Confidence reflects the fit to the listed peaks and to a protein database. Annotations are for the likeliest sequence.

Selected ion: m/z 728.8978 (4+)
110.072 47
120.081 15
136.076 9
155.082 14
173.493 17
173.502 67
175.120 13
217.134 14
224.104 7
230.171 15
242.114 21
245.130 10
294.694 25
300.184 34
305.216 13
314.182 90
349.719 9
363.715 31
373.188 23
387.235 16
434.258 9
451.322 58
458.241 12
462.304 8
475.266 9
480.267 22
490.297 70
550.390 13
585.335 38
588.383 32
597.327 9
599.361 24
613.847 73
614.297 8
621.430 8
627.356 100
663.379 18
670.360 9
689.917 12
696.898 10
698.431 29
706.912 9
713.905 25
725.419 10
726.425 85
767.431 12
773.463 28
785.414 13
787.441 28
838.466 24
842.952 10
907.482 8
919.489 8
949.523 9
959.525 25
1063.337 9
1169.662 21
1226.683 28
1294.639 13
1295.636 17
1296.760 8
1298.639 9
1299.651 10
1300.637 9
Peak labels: y1 +K(+304.21) = 451.322; y2 +H = 588.383; y2++ = 294.694; y5 +GGA = 773.463; y5++ = 387.235; y7 +GE = 959.525; y7++ = 480.267; y9 +PL = 1169.662; y9++ = 585.335; y10 +G = 1226.683; y10++ = 613.847; y11++ +V = 663.379; y12++ +T = 713.905; y13++ +F = 787.441; b2 +(+304.21)-GQ = 490.297; b3 +H = 627.356; b3++ = 314.182; b4 +V = 726.425; b4++ = 363.715; b10++ = 670.360; y4-H2O = 698.431; y14-NH3++ = 842.952; b7-H2O = 949.523; b7-H2O++ = 475.266; b9-H2O++ = 597.327; b12-H2O++ = 785.414; a2 = 462.304; a3 = 599.361; int. PG = 155.082; int. PF-CO = 217.134; int. PGS-H2O = 224.104; int. PGS = 242.114; int. PF = 245.130; int. PFQ = 373.188; int. PGSPFQ = 614.297; Imm-H = 110.072; Imm-F = 120.081; tag ion = 305.216
Top candidate: (+304.21)-GQHVPGSPFQFTVGPLGEGGAHK(+304.21), 99%
Modifications: a TMTpro tag on the N-terminus and a TMTpro tag on K23; Elemental formula: C120[13C]14H204N32[15N]4O36; Calculated mass: 2911.5590 Da; Precursor error: +1.1 ppm; Explained intensity: 75%; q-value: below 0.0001; Measured neutral mass: 2911.562 Da

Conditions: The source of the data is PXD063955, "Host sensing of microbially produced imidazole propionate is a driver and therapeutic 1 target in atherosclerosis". Organism(s): Mus musculus. Peptides were generated by digestion with trypsin. Measured on Orbitrap Fusion (HCD).